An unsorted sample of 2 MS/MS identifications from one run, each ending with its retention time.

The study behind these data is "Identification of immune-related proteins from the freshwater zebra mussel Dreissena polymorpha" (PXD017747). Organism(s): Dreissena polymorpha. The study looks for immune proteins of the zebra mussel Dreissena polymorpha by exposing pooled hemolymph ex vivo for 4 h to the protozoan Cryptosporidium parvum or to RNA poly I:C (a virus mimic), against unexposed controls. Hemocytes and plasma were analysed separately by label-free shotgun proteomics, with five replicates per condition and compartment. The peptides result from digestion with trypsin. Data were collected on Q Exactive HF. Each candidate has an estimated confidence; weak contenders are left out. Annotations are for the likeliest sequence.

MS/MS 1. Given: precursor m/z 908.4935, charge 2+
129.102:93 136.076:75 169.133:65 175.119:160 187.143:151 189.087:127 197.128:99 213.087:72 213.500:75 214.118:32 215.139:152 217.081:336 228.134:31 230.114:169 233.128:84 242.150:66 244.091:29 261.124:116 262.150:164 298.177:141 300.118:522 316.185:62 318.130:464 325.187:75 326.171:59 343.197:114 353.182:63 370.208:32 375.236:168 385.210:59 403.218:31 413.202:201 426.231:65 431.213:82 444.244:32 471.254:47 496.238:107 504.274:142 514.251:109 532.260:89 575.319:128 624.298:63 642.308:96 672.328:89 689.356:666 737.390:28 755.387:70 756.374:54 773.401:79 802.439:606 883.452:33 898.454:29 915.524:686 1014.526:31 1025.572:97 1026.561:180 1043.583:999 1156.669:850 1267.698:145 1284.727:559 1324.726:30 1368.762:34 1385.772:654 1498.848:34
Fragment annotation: y4+ 504.274, y6+ +NA 689.356, y7+ +I 802.439, y8+ +L 915.524, y9+ +Q 1043.583, y10+ +L 1156.669, y11+ +Q 1284.727, y12+ +T 1385.772, y13+ +L 1498.848, b2+ +SE 217.081, b3+ +T 318.130, b4+ +L 431.213, b5+ +T 532.260, b7+ +QL 773.401, b9+ +QL 1014.526, y1-H2O+ 129.102, y6-NH3+ 672.328, y9-H2O+ 1025.572, y9-NH3+ 1026.561, y11-NH3+ 1267.698, y12-NH3+ 1368.762, b3-H2O+ 300.118, b4-H2O+ 413.202, b5-H2O+ 514.251, b6-H2O+ 642.308, b7-H2O+ 755.387, b7-NH3+ 756.374, b8-H2O+ 883.452, a2+ 189.087, a4+ 403.218, int. TL-CO 187.143, int. TL-H2O 197.128, int. TL 215.139, int. IN 228.134, int. TQ 230.114, int. QL 242.150, int. QLQ 370.208
Possible identities:
1. SETLTQLQLINAEIN(deam)K - 95%
Elution time: 77.0 minutes

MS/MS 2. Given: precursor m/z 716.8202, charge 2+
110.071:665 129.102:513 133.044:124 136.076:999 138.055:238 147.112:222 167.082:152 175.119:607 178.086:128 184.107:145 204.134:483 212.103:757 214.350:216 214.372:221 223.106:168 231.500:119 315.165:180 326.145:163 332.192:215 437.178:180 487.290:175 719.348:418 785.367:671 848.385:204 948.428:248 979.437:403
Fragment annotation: y1+ +K 147.112, y2+ +G 204.134, y3+ +Q 332.192, y6+ +NC(cam)I 719.348, y7+ +E 848.385, y8+ +M 979.437, b2+ +PN 212.103, b3+ +N 326.145, y1-H2O+ 129.102, y3-NH3+ 315.165, b4-NH3+ 437.178, a2+ 184.107, imm(C(cam)) 133.044
Possible identities:
1. PNNQMENC(cam)IQGK - 99%
Elution time: 29.4 minutes